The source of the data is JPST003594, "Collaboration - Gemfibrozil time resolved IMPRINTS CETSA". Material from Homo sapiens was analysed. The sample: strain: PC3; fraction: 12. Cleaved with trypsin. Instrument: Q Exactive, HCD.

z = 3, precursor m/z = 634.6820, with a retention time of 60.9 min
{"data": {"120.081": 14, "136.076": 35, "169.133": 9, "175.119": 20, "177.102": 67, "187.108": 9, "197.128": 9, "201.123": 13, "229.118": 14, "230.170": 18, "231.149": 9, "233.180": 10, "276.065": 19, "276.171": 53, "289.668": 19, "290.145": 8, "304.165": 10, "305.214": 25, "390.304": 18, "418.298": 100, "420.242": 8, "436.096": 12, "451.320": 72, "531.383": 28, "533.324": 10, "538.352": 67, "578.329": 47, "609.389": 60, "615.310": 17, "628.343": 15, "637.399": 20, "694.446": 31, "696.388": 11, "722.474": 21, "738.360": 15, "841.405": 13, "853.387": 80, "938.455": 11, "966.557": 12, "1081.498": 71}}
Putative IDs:
- [TMTpro]-IC[Carbamidomethyl]C[Carbamidomethyl]DLDVLASK[TMTpro] (99%)
Calculated mass: 1901.0248 Da
Precursor error: -0.3 ppm
Share of listed intensity explained: 58%
Cleavages seen: 9 of 10
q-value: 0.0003
Protein: Propionyl-CoA carboxylase beta chain, mitochondrial (PCCB, P05166)
Measured neutral mass: 1901.024 Da
Residues the ladder does not order: L5-D6
Annotation: {"int DL-CO": 201.12, "int DL": 229.12, "int C[Carbamidomethyl]D": 276.07, "intact tag": 305.21, "a1": 390.30, "b1": 418.30, "int C[Carbamidomethyl]C[Carbamidomethyl]D": 436.10, "y1": 451.32, "y2": 538.35, "b2": 578.33, "y3": 609.39, "y4": 722.47, "b3": 738.36, "b4": 853.39, "b6": 1081.50}